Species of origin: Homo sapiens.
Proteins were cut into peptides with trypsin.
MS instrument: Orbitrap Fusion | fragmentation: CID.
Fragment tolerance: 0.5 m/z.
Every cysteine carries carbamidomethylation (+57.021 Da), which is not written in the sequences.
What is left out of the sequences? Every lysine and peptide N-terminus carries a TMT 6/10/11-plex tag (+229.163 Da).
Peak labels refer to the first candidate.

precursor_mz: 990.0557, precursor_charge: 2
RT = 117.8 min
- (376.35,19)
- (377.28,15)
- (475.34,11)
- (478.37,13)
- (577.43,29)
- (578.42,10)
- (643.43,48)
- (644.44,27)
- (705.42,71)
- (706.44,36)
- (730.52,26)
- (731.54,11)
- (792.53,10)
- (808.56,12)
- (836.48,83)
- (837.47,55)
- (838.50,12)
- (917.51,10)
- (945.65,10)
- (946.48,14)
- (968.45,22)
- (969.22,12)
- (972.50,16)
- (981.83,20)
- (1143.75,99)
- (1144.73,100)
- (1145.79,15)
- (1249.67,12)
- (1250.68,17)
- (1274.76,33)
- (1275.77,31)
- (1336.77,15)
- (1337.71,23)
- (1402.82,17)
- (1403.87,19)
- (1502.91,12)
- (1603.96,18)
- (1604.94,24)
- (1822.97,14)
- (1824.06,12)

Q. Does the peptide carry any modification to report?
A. The answer is no.

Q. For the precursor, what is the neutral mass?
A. First m/z − 1.00728, then × 2: 1978.097 Da.

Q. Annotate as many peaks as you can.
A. [(376.35, "y1 +K"), (475.34, "y2 +V"), (643.43, "y4 +PA"), (730.52, "y5 +S"), (945.65, "y7 +SQ"), (1143.75, "y9 +PT"), (1274.76, "y10 +M"), (1402.82, "y11 +Q"), (377.28, "b1 +F"), (478.37, "b2 +T"), (577.43, "b3 +V"), (705.42, "b4 +Q"), (836.48, "b5 +M"), (1249.67, "b9"), (1336.77, "b10 +S"), (1603.96, "b13 +PAV"), (808.56, "a5"), (578.42, "b3+i"), (644.44, "y4+i"), (706.44, "b4+i"), (731.54, "y5+i"), (837.47, "b5+i"), (1275.77, "y10+i"), (1403.87, "y11+i")]

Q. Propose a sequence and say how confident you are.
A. FTVQMPTSQSPAVK [99%]

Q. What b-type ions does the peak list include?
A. b1, b2, b3, b4, b5, b9, b10 and b13.

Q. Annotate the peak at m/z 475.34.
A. For m/z 475.34, the assignment is y2: the last 2 residues (VK), charge 1+.

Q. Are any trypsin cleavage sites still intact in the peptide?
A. The peptide contains none.

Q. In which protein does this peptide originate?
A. Transcription initiation factor TFIID subunit 9 (TAF9, Q16594), residues 187 to 200.